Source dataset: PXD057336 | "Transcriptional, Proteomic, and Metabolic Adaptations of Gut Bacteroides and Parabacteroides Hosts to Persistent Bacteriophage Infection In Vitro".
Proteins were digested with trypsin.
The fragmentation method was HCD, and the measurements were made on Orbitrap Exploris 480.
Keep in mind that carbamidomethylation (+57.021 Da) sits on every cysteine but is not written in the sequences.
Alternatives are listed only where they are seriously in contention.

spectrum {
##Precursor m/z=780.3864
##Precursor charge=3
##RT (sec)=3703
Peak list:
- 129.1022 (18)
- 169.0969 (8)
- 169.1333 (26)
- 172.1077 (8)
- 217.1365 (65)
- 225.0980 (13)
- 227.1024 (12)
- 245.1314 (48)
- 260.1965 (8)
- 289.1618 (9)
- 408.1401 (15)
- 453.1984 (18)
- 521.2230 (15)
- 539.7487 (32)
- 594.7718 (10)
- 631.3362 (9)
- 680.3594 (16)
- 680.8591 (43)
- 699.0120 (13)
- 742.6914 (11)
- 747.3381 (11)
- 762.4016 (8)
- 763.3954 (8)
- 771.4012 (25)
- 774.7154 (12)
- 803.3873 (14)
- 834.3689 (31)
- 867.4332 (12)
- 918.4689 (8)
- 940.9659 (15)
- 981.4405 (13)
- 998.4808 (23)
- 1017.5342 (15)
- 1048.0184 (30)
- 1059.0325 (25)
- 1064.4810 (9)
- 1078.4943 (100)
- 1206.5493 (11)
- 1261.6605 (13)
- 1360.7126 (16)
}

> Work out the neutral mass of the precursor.
With 1.00728 as the proton mass, (m/z − 1.00728) × 3 = 2338.137 Da.

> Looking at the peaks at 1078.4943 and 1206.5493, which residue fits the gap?
Gap: 128.0550 | Match: glutamine (Q) | Residue mass: 128.0586

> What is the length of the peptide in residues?
20 amino acid residues.

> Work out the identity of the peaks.
y9 = 1078.4943; a2 = 217.1365; b2 = 245.1314; y9++ = 539.7487; y7 = 834.3689; y18++ = 1048.0184; y17++ = 998.4808; y16++ = 940.9659; y14++ = 803.3873; y18+++ = 699.0120; y8 = 981.4405; b11 = 1261.6605; y15++ = 867.4332; p-NH3+++ = 774.7154; y6 = 747.3381; y10 = 1206.5493; y19+++ = 742.6914; y10-H2O++ = 594.7718; b11++ = 631.3362; y2 = 289.1618

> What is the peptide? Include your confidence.
IMVDFKGDKVQPFSTNNENR (prob. 0.99)